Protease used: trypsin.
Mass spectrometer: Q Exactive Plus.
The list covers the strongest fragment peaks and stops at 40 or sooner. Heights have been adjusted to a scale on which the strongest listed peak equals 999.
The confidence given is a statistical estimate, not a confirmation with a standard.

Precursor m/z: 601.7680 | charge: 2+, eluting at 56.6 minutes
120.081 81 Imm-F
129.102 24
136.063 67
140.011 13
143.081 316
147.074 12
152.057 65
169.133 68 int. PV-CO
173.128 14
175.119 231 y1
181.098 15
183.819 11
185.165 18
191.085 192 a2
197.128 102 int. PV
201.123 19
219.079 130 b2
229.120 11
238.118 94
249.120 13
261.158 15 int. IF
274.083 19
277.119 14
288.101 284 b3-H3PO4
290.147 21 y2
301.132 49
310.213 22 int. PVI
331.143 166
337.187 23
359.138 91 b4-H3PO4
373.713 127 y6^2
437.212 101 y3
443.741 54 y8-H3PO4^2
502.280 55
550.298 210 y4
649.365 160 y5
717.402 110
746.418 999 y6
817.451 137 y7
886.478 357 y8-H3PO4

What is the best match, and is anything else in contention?
SMS(+79.97)APVIFDR [confident]

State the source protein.
Sorting nexin-2 (SNX2, O60749), residues 117 to 126.